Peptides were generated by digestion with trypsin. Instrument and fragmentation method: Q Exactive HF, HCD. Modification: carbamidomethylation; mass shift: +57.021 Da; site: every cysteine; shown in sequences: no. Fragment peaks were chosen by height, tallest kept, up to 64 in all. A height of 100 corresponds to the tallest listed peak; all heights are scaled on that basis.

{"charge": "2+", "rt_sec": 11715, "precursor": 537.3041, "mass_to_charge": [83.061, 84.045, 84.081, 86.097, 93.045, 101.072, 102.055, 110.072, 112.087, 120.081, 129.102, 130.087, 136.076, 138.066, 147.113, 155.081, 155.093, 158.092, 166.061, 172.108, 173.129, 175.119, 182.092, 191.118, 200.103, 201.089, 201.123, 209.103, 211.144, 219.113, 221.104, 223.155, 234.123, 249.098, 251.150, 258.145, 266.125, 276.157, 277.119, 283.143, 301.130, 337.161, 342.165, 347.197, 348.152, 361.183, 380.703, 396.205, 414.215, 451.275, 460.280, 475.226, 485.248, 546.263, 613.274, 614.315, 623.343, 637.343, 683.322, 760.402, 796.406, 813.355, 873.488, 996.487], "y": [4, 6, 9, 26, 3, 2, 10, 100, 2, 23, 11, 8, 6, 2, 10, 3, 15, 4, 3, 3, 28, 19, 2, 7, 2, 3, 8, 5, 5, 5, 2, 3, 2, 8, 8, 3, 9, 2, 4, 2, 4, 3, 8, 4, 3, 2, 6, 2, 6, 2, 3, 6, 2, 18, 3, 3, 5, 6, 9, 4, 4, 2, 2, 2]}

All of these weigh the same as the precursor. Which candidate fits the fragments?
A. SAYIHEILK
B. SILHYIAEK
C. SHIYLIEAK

B

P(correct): 99%
Peak labels:
mz,ion
84.045,imm E-H2O
84.081,imm K-NH3
86.097,imm L/I
102.055,imm E
110.072,imm H
129.102,y1-H2O
130.087,y1-NH3
136.076,imm Y
147.113,y1
173.129,a2
201.089,internal-AE
201.123,b2
223.155,internal-LH-CO
251.150,internal-LH
258.145,y2-H2O
276.157,y2
301.130,internal-HY
347.197,y3
380.703,y6²⁺
414.215,internal-LHY
451.275,b4
460.280,y4
623.343,y5
760.402,y6
873.488,y7
Likely co-fragmented peptide: HQAFEAELHANADR [z=3] - y1 175.119, b2 266.125, b3 337.161, y3 361.183, y4 475.226, y5 546.263, b5 613.274, y6 683.322, y7 796.406, b7 813.355, y9 996.487